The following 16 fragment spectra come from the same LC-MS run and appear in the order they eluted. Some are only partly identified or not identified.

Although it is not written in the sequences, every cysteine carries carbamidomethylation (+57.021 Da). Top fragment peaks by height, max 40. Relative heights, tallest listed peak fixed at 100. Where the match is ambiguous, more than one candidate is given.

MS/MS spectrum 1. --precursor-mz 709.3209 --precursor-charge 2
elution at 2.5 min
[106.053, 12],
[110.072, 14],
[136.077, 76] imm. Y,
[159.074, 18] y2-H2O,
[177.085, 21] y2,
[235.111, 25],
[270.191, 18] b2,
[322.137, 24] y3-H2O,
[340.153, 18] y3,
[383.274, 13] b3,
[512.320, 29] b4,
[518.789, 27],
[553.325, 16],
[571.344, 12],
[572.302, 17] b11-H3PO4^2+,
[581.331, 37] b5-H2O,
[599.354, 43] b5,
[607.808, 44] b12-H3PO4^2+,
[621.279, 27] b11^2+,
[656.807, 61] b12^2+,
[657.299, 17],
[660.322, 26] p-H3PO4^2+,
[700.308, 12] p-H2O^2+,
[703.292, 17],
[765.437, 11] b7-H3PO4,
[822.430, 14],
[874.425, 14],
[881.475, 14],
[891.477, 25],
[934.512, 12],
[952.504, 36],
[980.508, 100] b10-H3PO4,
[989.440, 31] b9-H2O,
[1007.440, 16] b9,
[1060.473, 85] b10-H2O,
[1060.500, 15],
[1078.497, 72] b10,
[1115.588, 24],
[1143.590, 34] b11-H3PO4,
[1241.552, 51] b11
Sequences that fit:
#1 RLLESPS[Phospho]GSAYAS, probability 0.65
#2 RLLES[Phospho]PSGSAYAS, probability 0.30
The fragments leave the site open.

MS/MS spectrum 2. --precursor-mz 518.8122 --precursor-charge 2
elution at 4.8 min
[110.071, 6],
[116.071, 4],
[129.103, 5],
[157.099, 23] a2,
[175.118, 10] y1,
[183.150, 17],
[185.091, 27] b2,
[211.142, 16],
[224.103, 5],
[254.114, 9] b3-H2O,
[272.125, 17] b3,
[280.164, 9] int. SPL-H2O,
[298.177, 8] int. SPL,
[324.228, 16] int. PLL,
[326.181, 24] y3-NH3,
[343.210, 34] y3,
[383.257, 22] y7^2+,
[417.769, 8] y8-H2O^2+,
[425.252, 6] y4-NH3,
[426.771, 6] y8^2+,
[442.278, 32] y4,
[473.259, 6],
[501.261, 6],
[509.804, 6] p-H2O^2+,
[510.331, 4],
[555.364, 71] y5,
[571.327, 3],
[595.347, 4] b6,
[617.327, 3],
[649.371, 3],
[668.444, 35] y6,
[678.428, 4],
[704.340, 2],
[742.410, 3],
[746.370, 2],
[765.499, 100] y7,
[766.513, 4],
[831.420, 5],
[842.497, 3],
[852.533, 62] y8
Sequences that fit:
#1 SPSPLLVPAR, probability 0.99

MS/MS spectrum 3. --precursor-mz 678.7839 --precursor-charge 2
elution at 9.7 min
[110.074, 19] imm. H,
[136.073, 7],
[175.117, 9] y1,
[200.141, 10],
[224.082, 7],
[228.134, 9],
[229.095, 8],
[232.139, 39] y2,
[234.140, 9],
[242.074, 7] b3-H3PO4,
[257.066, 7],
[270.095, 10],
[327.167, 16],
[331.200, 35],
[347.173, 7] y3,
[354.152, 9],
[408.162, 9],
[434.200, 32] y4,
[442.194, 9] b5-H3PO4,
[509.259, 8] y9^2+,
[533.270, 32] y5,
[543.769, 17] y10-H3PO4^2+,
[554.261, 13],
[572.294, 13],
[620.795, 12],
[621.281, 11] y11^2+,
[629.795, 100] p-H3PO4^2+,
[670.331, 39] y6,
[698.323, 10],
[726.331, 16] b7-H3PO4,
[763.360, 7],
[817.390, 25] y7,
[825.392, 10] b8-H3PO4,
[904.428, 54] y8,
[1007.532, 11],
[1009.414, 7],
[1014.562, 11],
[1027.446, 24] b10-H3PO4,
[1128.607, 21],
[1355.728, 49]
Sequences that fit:
#1 DGS[Phospho]LSFHVSDGR, probability 0.99

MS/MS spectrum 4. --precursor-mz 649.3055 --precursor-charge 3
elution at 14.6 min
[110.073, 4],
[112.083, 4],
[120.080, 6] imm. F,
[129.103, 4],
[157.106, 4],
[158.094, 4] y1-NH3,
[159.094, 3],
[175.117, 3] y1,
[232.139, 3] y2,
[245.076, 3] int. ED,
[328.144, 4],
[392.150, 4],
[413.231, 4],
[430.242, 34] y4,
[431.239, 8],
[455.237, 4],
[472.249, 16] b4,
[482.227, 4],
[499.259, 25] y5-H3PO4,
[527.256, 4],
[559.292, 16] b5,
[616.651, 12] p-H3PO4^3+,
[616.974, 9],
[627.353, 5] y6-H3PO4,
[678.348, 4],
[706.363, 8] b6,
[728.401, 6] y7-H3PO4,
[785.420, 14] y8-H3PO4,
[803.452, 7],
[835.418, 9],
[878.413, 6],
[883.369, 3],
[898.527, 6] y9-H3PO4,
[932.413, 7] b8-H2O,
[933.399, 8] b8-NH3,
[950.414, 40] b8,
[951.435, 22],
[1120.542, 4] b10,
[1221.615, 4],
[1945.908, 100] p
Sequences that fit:
#1 RSLDSFEDLGTKS[Phospho]PTGR, probability 0.99

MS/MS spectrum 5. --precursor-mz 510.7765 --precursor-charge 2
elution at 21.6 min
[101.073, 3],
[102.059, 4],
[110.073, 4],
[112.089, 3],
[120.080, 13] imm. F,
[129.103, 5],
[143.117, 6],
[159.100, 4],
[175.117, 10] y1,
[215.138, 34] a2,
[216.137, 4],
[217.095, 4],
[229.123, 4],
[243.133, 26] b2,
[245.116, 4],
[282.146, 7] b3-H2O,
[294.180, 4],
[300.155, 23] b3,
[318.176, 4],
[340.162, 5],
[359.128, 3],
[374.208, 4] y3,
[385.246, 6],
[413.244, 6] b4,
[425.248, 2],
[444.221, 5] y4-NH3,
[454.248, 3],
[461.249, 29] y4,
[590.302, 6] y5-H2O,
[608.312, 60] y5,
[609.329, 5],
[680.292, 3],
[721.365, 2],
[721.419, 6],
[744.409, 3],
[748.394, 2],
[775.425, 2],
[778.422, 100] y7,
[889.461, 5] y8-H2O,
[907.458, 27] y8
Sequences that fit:
#1 LEGLFSQAR, probability 0.99

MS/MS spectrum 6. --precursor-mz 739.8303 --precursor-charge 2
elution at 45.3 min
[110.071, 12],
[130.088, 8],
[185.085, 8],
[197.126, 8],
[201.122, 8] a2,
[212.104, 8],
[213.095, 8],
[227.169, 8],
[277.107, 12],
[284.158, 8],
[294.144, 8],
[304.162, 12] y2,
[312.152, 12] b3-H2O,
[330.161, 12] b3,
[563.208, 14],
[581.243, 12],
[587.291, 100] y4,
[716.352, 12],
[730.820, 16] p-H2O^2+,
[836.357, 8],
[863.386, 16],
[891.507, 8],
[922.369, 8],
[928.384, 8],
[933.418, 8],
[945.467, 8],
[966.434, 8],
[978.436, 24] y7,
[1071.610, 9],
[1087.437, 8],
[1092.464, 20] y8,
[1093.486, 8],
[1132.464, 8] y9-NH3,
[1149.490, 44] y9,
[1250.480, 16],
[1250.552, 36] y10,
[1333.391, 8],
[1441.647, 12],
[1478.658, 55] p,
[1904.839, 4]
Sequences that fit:
#1 EVTGNDFEPWER, probability 0.99

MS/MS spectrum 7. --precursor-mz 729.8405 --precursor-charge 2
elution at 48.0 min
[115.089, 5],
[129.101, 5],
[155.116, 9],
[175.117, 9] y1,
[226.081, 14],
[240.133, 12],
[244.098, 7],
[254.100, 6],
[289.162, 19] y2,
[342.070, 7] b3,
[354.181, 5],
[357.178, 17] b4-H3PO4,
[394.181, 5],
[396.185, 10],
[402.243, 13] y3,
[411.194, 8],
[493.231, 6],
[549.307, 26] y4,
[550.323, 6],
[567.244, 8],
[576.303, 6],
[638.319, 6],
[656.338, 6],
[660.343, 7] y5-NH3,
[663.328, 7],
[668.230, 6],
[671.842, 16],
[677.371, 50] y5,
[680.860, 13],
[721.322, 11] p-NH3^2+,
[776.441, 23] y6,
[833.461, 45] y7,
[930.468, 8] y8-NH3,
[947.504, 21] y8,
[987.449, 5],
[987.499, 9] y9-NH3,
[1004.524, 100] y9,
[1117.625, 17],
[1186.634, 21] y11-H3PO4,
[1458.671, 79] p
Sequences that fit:
#1 SSS[Phospho]IGNGVQFLNR, probability 0.65
#2 SS[Phospho]SIGNGVQFLNR, probability 0.25
#3 S[Phospho]SSIGNGVQFLNR, probability 0.10
The fragments leave the site open.

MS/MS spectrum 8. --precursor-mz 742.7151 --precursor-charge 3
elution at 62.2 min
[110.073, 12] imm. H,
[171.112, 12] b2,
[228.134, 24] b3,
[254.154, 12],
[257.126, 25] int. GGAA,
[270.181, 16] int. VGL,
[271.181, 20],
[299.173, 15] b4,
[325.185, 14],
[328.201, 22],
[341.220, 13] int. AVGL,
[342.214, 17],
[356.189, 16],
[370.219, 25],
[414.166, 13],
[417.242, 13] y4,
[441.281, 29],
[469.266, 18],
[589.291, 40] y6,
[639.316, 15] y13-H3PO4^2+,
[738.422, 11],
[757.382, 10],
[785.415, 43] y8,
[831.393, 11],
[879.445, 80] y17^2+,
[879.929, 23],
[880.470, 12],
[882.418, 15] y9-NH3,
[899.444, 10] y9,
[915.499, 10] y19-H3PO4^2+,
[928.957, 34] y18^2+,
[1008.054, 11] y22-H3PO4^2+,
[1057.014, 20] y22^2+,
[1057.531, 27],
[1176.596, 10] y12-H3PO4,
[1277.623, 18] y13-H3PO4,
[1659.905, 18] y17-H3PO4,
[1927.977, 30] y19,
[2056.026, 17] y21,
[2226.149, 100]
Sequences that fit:
#1 LGGAAVGLVITAS[Phospho]HNPVGDNGVK, probability 0.70
#2 LGGAAVGLVIT[Phospho]ASHNPVGDNGVK, probability 0.25
The fragments leave the site open.

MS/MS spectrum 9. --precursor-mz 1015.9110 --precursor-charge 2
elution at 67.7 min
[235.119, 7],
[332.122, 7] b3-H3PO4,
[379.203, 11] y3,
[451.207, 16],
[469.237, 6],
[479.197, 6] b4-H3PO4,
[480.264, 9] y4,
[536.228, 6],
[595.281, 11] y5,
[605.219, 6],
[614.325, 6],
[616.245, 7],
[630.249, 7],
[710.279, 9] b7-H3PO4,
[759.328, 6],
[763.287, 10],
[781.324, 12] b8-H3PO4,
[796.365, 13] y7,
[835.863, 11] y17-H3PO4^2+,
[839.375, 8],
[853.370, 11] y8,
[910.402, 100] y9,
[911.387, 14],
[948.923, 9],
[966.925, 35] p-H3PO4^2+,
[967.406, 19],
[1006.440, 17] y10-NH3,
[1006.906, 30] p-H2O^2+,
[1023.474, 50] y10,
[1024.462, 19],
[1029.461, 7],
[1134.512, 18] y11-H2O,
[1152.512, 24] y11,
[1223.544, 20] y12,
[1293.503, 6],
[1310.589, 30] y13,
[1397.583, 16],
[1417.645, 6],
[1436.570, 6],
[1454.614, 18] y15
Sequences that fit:
#1 FDS[Phospho]FGSSAELGGSNDTFGR, probability 0.60
#2 FDSFGS[Phospho]SAELGGSNDTFGR, probability 0.35
The fragments leave the site open.

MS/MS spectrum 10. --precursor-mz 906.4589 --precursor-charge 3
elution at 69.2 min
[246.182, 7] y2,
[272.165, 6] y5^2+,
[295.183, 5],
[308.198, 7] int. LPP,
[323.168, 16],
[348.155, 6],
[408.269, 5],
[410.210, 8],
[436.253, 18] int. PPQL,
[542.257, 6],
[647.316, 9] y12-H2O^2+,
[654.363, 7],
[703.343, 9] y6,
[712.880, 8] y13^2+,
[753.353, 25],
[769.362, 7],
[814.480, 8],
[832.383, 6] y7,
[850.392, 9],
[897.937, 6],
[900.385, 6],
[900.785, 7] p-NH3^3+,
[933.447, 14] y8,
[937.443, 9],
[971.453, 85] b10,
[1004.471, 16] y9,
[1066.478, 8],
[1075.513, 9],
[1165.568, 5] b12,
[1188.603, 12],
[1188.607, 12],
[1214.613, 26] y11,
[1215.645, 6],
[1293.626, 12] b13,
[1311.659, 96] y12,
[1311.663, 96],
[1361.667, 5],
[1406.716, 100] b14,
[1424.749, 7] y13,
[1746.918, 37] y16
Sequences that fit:
#1 AFPPSQSQGAPPQLPPLATECPAEVK, probability 0.90

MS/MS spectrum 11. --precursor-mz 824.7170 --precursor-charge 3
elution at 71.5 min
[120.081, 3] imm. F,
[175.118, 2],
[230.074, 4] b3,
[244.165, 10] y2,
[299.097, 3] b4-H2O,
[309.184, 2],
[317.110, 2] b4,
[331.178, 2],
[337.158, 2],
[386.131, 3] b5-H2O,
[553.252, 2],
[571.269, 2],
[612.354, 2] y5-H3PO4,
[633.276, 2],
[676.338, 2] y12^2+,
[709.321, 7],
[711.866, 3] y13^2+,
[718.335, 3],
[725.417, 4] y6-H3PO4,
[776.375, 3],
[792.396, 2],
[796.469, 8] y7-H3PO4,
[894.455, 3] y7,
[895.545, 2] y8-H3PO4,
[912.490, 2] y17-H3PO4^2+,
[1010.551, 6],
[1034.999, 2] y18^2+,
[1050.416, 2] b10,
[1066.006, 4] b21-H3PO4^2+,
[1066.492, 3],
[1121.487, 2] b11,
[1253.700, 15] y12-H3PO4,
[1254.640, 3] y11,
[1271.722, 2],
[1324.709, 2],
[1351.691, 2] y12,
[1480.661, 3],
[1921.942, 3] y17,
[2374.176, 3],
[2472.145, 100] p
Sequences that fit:
#1 DGGSSFSFQHAPGGFVALERT[Phospho]PK, probability 0.99

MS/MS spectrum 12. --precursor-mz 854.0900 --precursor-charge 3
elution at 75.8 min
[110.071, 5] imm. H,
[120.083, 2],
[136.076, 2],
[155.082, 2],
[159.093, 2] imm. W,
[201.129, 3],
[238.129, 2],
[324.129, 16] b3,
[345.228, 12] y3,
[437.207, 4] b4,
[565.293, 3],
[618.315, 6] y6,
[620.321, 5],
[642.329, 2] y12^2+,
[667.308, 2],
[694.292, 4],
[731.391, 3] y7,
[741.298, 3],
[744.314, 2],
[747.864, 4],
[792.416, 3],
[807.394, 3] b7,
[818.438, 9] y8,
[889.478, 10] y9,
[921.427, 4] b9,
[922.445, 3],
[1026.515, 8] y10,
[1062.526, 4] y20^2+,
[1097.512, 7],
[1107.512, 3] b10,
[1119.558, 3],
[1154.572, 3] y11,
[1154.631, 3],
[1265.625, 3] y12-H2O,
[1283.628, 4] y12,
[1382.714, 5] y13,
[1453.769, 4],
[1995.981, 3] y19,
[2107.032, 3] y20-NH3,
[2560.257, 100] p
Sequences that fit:
#1 DAHIQELGGWAVEQHASLASDGLR, probability 0.99

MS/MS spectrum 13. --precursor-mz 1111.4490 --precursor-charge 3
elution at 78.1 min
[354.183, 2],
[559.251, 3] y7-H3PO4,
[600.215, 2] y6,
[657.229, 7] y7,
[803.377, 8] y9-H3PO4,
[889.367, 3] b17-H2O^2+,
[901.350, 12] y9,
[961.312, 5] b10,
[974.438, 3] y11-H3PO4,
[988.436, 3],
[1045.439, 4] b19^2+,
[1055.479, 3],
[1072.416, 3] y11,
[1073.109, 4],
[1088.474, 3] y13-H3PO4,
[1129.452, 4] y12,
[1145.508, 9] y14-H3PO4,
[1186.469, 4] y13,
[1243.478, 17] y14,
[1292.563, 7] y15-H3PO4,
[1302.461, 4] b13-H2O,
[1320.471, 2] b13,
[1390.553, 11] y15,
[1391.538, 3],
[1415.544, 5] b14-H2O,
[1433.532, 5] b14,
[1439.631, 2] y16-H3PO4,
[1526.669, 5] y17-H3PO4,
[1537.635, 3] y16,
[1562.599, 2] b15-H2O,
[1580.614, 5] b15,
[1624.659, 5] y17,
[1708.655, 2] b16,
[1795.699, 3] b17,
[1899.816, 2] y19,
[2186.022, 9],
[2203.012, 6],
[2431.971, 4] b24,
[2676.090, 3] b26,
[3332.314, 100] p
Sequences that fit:
#1 EGM[Oxidation]GGGGM[Oxidation]HDPFDIFQSFFGGGGNPFGGGGS[Phospho]SR, probability 0.45
#2 EGM[Oxidation]GGGGM[Oxidation]HDPFDIFQSFFGGGGNPFGGGGSS[Phospho]R, probability 0.45
The fragments leave the site open.

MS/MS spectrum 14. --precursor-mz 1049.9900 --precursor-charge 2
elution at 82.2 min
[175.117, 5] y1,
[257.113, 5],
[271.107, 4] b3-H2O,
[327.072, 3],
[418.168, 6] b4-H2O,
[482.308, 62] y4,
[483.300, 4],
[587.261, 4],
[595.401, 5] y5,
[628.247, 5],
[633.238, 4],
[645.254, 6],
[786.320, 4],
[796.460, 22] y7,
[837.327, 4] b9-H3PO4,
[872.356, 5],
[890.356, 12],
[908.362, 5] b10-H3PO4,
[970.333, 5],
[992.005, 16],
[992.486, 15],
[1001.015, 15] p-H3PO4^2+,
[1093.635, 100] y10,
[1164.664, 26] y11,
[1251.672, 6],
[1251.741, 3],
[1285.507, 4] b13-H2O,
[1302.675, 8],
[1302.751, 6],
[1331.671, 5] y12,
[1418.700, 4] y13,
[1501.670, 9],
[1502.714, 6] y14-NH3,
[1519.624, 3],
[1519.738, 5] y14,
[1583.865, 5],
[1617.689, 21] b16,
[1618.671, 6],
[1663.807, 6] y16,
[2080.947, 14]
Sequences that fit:
#1 NSSFGSTSS[Phospho]APSLSNLPPIR, probability 0.90
#2 NSSFGSTS[Phospho]SAPSLSNLPPIR, probability 0.05
The fragments leave the site open.

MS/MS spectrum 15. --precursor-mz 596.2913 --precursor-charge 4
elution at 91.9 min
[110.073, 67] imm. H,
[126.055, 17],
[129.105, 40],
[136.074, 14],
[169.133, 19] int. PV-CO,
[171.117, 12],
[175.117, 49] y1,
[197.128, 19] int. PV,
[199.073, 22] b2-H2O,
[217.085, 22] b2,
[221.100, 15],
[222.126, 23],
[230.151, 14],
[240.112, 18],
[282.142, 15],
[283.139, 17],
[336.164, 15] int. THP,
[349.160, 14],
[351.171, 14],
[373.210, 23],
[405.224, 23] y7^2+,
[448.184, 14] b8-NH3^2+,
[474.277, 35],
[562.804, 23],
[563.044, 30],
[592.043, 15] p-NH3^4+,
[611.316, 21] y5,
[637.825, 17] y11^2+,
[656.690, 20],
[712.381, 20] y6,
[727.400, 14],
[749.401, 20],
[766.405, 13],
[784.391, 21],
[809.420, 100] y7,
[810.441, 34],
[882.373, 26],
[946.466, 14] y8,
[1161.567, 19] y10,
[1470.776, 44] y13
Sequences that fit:
#1 ESTS[Phospho]PTTKPVLNTHPTHLADR, probability 0.60
#2 ESTSPT[Phospho]TKPVLNTHPTHLADR, probability 0.10
#3 ES[Phospho]TSPTTKPVLNTHPTHLADR, probability 0.10
#4 EST[Phospho]SPTTKPVLNTHPTHLADR, probability 0.05
The fragments leave the site open.

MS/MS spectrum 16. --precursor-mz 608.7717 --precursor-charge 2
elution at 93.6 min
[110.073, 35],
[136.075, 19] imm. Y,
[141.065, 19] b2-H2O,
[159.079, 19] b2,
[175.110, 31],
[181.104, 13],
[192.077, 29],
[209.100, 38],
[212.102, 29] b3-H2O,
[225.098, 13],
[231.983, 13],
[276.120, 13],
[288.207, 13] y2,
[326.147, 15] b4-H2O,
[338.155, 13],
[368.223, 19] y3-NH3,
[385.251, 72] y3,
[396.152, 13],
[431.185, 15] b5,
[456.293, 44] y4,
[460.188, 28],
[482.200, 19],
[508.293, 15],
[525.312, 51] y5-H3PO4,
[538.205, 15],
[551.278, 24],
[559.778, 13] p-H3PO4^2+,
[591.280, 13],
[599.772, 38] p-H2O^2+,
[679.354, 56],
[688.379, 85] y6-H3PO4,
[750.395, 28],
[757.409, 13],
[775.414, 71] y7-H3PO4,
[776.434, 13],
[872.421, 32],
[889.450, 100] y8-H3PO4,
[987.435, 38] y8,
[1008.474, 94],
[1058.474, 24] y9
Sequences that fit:
#1 ASANSYS[Phospho]APIR, probability 0.99

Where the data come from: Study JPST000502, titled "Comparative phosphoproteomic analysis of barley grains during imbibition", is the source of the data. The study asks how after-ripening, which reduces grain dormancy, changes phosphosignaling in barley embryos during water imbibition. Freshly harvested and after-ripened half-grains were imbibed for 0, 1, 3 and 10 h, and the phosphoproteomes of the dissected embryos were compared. The sample: organism: Hordeum vulgare; strain: Golden Promise; material: embryo; extract: phosphopeptide enrichment (HAMMOC, titania). Digestion: trypsin. The peptides were measured on TripleTOF 5600.